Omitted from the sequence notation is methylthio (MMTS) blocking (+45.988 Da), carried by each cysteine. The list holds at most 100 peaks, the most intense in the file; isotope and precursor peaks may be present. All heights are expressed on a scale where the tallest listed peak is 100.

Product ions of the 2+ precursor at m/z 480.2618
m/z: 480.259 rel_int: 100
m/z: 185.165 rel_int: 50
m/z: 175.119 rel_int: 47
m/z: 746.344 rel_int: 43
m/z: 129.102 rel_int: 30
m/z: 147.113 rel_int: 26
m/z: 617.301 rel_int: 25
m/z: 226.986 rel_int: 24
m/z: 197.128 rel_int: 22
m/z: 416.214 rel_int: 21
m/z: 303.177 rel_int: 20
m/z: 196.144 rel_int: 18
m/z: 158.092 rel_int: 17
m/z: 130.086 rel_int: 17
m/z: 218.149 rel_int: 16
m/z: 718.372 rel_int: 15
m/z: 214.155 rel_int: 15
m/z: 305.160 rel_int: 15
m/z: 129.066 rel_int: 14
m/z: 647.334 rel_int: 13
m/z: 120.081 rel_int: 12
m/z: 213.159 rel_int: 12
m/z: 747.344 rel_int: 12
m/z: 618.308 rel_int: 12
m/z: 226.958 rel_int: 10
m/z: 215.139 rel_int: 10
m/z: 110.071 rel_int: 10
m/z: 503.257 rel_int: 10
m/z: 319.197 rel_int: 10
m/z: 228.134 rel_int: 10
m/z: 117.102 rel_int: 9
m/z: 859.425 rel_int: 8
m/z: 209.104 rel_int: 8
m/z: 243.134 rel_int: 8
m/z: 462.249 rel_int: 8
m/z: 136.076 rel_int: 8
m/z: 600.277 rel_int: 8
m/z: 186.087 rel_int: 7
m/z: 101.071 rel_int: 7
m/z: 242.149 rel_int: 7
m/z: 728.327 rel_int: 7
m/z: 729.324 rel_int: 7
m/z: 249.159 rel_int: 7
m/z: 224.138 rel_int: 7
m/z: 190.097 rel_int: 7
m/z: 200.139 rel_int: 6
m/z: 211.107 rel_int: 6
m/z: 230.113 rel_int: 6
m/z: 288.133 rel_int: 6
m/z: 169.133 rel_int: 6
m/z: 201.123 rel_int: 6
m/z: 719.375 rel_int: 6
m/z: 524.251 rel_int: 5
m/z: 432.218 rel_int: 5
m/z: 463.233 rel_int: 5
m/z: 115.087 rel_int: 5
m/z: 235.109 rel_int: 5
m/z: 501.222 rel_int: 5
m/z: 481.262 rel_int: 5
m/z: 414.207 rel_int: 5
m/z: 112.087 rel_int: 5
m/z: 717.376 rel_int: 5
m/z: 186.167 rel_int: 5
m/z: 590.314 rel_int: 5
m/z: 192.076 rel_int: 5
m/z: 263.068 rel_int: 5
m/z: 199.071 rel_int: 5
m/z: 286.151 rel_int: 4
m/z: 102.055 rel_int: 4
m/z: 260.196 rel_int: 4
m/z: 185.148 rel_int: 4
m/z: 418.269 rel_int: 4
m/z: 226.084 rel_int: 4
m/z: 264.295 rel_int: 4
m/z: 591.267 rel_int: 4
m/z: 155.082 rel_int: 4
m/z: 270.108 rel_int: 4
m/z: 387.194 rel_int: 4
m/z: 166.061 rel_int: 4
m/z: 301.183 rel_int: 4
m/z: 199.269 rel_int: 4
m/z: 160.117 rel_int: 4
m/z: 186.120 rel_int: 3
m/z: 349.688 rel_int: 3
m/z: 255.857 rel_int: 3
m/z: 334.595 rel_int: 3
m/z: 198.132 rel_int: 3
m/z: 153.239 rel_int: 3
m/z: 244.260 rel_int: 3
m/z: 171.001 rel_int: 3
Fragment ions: 147.113 y1, 218.149 y2, 319.197 y3, 418.269 y4, 590.314 y6, 647.334 y7, 718.372 y8, 242.149 b2, 129.102 y1-H2O, 130.086 y1-NH3, 200.139 y2-H2O, 201.123 y2-NH3, 301.183 y3-H2O, 224.138 b2-H2O, 524.251 b6-H2O, 101.071 a1, 214.155 a2, 480.259 prec(2+), 719.375 y8 isotope
Plausible peptides:
#1 QIAGGDVTAK (99%)
PTMs: none | Chemical formula: C40H70N12O15 | Precursor mass error: +0.7 ppm | Explained intensity: 31% | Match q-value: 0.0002 | Precursor neutral mass: 958.509 Da | Order not fixed by the main ion series: Q1-I2, G5-D6

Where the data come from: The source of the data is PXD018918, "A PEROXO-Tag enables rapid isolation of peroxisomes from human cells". The biological source of the sample is Homo sapiens. Sample conditions: strain: HEK293T; material: whole-cell lysate; extract: none (whole-cell digest); pool: Control-PEROXO and HA-PEROXO cells combined, high pH fractionated. The proteins were cleaved with trypsin. For these measurements the instrument was Q Exactive HF-X.